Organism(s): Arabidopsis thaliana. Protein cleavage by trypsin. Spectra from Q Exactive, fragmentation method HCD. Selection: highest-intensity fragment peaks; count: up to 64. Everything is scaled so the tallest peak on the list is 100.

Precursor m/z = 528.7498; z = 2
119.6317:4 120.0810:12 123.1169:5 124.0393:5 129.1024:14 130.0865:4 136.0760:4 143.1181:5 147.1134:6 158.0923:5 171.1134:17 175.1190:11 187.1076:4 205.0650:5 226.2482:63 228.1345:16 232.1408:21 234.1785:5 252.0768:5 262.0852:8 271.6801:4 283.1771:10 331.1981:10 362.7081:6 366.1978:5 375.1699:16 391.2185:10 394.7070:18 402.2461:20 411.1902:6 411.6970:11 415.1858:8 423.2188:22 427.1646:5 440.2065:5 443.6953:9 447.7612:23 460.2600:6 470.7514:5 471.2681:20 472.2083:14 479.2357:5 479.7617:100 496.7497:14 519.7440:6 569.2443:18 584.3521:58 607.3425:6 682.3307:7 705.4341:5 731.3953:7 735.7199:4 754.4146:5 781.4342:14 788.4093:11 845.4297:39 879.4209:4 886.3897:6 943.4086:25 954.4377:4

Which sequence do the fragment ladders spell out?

Precursor m/z 528.7498 at 2+ works out to 1055.485 Da neutral mass.

y ions, from the C-terminus, starting at water plus a proton (19.018):
y1 175.1190: +156.1012 = R
y2 232.1408: +57.0218 = G
y4 402.2461: +170.1053 = maybe A + V, or G + L/I; order not shown
y5 569.2443: +166.9982 = S(+79.97)
y6 682.3307: +113.0864 = L/I
y8 886.3897: +204.0590 = maybe G + M(+15.99); order not shown
y9 943.4086: +57.0189 = G
Whole peptide (MH+) minus the last y ion: 113.08 = L/I

With a proton (1.007) as the starting point, the b ladder from the N-terminus reads:
b2 171.1134: +170.1061 = maybe A + V, or G + L/I; order not shown
b3 228.1345: +57.0211 = G
b4 375.1699: +147.0354 = M(+15.99)

Partial sequence: LGGM[Oxidation]LS[Phospho][170.1053 Da]GR. I and L are not distinguished.

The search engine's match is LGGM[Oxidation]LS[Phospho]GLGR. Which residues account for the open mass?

GL weighs 170.106, for the gap of 170.1053.
Calculated mass 1055.483 Da; observed 1055.485 Da.

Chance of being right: 99%
Fragment assignments:
  175.12 y1
  232.14 y2
  402.25 y4
  569.24 y5
  682.33 y6
  415.19 y7++
  886.39 y8
  443.70 y8++
  943.41 y9
  472.21 y9++
  171.11 b2
  228.13 b3
  375.17 b4
  158.09 y1-NH3
  471.27 y5-H3PO4
  584.35 y6-H3PO4
  366.20 y7-H3PO4++
  788.41 y8-H3PO4
  394.71 y8-H3PO4++
  411.70 y8-CH4SO++
  845.43 y9-H3PO4
  423.22 y9-H3PO4++
  440.21 y9-CH4SO++
  143.12 a2
  479.76 precursor-H3PO4++
  496.75 precursor-CH4SO++
  519.74 precursor-H2O++
  205.07 internal GM[Oxidation]
  262.09 internal GGM[Oxidation]